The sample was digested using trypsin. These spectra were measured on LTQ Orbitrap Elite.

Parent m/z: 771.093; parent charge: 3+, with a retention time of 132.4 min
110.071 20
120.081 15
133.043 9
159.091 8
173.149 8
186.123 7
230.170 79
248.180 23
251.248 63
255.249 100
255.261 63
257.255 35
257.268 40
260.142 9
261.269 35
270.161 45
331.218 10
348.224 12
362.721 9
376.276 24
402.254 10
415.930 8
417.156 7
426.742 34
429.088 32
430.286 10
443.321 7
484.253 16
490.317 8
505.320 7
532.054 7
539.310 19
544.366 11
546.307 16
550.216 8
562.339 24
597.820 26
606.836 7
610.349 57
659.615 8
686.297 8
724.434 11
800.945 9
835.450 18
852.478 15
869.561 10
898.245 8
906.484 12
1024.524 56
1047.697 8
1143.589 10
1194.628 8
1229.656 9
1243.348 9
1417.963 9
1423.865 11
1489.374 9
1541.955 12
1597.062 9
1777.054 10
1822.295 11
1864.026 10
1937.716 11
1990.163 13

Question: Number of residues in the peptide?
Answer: Number of residues: 18.

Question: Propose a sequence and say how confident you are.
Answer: [TMT6plex]-TAHALENGLGVIAC[Carbamidomethyl]IGEK[TMT6plex] 90%

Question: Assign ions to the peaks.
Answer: {"376.28": "y1", "505.32": "y2", "562.34": "y3", "835.45": "y5", "906.48": "y6", "331.22": "b1", "402.25": "b2", "539.31": "b3", "270.16": "b3++", "610.35": "b4", "852.48": "b6", "426.74": "b6++", "110.07": "immonium H", "133.04": "immonium C(cam)", "230.17": "cleaved tag"}

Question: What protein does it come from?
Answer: Triosephosphate isomerase (A0A3Q2DJX4), residues 112 to 129.

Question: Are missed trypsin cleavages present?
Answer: No.

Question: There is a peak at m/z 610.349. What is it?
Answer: The m/z 610.349 peak is b4, meaning the first 4 residues (TAHA), charge 1+.

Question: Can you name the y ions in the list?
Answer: y1, y2, y3, y5 and y6.